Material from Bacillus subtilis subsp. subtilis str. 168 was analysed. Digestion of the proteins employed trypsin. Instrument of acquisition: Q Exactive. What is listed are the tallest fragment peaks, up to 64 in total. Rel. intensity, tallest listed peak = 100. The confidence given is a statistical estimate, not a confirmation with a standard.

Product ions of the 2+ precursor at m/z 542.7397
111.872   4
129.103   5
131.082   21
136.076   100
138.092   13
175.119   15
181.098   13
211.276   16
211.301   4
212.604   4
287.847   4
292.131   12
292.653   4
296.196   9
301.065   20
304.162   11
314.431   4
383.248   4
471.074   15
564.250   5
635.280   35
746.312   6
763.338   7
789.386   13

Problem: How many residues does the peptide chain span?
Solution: 9 amino acid residues.

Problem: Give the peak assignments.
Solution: 175.119 [y1 +R]; 304.162 [y2 +E]; 564.250 [y4 +MQ[Deamidated]]; 635.280 [y5 +A]; 763.338 [y6 +Q]; 746.312 [y6-NH3]; 131.082 [a2]; 292.131 [int YQ]; 136.076 [immonium Y]

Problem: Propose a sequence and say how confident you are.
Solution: SAYQAMQ[Deamidated]ER, secure

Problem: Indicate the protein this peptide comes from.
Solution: ATP synthase gamma chain (atpG, P37810), residues 98 to 106.